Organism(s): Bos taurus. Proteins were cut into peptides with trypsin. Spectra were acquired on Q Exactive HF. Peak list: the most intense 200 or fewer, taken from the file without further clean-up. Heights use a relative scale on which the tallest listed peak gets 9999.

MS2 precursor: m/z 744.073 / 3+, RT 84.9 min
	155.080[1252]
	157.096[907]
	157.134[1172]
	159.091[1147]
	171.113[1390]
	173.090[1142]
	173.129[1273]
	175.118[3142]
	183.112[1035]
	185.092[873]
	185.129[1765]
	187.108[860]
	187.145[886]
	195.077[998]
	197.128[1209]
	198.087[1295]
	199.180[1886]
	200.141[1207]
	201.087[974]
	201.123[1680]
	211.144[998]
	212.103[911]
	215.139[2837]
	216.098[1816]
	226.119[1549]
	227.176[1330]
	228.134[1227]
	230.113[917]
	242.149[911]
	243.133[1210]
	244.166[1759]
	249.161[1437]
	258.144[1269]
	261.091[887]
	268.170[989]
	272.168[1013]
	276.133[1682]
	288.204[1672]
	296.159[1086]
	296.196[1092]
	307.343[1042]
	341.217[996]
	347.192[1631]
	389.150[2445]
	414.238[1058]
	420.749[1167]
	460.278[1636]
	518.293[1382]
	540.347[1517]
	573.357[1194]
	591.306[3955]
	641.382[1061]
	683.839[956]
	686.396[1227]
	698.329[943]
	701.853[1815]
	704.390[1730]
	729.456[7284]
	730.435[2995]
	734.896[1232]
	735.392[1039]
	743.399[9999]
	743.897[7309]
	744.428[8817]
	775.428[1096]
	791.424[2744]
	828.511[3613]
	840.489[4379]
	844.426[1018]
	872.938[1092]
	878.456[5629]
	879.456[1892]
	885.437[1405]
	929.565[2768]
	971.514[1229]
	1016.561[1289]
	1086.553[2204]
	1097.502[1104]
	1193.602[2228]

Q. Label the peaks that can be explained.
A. 183.112 is b2-NH3, 200.141 is b2, 258.144 is y2-H2O, 341.217 is VQL internal, 347.192 is y3, 420.749 is b8^2, 460.278 is y4, 540.347 is b5, 573.357 is y5, 701.853 is b13^2, 729.456 is y7, 828.511 is y8, 840.489 is b8, 929.565 is y9, 971.514 is b9, 1086.553 is b10

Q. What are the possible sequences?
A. KAVQLTQAMDTNTVGVLLAEK
Confidence: 99%
Close rivals: none in contention